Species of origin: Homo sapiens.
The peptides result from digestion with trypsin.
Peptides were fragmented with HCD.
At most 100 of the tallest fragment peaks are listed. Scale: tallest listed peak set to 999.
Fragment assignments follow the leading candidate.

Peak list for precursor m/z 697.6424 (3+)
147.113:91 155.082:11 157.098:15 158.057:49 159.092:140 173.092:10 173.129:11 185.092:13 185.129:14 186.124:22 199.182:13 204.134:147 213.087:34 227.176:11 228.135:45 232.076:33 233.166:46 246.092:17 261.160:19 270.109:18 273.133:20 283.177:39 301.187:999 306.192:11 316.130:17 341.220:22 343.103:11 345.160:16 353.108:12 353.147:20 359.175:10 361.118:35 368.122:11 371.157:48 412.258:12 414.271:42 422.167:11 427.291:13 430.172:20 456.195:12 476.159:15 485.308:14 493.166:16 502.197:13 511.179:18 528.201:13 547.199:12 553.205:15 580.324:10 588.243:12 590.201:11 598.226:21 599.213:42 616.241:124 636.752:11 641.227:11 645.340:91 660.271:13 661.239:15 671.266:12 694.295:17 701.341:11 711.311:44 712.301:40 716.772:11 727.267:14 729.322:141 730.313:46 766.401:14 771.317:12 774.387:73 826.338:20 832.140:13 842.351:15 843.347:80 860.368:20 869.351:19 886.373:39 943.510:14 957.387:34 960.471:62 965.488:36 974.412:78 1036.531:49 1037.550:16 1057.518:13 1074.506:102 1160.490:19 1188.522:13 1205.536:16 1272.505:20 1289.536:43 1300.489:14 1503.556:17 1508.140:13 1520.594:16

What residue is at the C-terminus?
K = lysine.

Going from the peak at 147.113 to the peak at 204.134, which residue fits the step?
Difference 57.021, in line with glycine (G) (residue mass 57.021).

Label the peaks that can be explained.
147.113 y1 | 204.134 y2 | 301.187 y3 | 414.271 y4 | 485.308 y5 | 645.340 y6 | 774.387 y7 | 1074.506 y9 | 1205.536 y10 | 158.057 b1 | 528.201 b5 | 886.373 b8 | 186.124 y2-H2O | 283.177 y3-H2O | 1188.522 y10-NH3 | 353.108 b3-NH3 | 511.179 b5-NH3 | 869.351 b8-NH3 | 155.082 int PG | 185.092 int PD-CO | 185.129 int AI | 213.087 int PD | 228.135 int NL | 232.076 int C(+57.02)A | 246.092 int MN | 270.109 int PDG | 316.130 int WE | 345.160 int C(+57.02)AI | 359.175 int MNL | 361.118 int EC(+57.02)A | 371.157 int PDGT | 430.172 int NWE | 476.159 int WEC(+57.02) | 502.197 int PDGTM | 547.199 int WEC(+57.02)A | 590.201 int NWEC(+57.02) | 616.241 int PDGTMN | 159.092 imm(W)

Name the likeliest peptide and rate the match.
(+43.01)-NPDGTMNLMNWEC(+57.02)AIPGK (very high, 99%)

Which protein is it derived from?
SUMO-conjugating enzyme UBC9 (UBE2I, P63279), residues 31 to 48.

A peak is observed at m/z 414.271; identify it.
The peak at m/z 414.271 is the ion y4, which here means the last 4 residues (IPGK), charge 1+.